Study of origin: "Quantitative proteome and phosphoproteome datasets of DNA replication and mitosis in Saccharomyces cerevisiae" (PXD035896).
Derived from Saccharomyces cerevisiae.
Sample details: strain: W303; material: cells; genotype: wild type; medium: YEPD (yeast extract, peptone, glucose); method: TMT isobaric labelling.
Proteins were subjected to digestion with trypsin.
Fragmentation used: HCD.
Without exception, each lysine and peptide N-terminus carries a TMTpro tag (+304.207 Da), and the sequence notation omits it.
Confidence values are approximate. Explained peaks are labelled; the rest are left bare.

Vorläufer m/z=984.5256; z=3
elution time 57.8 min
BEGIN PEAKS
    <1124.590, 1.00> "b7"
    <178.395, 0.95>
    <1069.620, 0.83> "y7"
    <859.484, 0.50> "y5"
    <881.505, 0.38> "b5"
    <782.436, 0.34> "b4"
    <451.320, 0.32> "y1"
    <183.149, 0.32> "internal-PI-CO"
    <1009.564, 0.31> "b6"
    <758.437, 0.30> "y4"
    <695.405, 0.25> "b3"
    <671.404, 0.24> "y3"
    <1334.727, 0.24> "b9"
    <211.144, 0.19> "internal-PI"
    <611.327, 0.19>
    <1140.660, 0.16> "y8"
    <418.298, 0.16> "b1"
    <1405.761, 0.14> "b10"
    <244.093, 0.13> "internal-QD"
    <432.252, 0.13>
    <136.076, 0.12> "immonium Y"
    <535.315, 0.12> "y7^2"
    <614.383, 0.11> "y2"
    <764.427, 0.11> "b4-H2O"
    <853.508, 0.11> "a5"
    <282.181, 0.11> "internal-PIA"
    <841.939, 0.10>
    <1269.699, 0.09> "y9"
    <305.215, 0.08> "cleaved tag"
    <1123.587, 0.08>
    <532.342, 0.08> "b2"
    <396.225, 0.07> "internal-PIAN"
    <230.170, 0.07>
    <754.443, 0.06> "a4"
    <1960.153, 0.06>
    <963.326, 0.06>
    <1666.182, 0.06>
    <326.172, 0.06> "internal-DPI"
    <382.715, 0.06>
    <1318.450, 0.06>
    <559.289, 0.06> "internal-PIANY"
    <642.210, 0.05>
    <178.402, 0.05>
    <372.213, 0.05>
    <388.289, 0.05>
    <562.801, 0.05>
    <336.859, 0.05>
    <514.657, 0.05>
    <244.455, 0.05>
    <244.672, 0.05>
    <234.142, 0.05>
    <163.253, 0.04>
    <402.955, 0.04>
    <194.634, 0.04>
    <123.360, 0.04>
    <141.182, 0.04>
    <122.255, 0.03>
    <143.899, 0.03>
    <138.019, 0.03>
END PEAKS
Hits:
1. LNYSVQDPIANYEAPITSGYK, probability 0.99
Chemical formula: C122[13C]14H209N27[15N]4O41
Error: -0.8 ppm
Intensity explained: 73%
Backbone bonds with an ion: 17 of 20
Organism: Saccharomyces cerevisiae